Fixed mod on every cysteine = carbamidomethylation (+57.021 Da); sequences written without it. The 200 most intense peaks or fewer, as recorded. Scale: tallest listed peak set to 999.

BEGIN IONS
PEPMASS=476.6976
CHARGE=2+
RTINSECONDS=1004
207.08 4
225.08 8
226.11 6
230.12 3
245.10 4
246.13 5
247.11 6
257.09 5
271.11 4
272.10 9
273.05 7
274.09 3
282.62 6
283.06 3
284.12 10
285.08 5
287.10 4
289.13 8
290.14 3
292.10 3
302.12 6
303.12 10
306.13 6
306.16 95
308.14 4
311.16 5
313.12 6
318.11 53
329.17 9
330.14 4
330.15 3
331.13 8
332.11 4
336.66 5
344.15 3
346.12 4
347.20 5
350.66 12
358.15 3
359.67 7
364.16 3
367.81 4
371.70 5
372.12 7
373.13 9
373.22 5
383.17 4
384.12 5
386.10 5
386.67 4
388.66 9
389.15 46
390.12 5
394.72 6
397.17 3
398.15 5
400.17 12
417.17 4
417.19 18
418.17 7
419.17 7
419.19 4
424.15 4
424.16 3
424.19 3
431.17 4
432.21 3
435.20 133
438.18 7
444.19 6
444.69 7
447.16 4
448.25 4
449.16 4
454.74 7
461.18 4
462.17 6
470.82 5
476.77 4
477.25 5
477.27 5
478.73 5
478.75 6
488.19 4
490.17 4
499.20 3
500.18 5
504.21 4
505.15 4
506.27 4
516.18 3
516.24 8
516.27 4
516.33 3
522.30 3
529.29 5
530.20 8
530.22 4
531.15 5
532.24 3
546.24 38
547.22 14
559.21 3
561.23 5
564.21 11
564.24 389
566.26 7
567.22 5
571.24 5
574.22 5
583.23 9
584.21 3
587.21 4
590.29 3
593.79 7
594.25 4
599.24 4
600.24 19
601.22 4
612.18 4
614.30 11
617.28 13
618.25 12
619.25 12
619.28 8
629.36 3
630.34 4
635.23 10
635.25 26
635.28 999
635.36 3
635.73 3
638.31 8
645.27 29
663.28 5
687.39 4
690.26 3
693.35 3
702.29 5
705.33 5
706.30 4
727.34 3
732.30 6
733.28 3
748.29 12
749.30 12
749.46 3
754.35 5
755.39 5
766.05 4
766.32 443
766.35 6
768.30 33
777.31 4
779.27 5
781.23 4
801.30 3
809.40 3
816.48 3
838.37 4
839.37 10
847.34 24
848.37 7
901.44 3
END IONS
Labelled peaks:
306.16 → y2+
435.20 → y3+
564.24 → y4+
282.62 → y4++
635.28 → y5+
766.32 → y6+
318.11 → b3+
389.15 → b4+
289.13 → y2-NH3+
417.19 → y3-H2O+
418.17 → y3-NH3+
546.24 → y4-H2O+
617.28 → y5-H2O+
618.25 → y5-NH3+
749.30 → y6-NH3+
500.18 → b5-H2O+
Call: DAMAEEMR
Certainty: very strong
Close rivals: n/a
Formula: C36H61N11O15S2 | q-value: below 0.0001 | Source protein: Pyruvate dehydrogenase E1 component subunit beta (CCNA_01800, A0A0H3C950) | Location: 136-143 | Measured neutral mass: 951.381 Da | Order not shown by the fragments: D1-A2, M7-R8

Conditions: Species: Caulobacter vibrioides NA1000. The sample: strain: NA1000; medium: PYE. Enzyme used for proteolysis: trypsin. MS used: timsTOF Pro.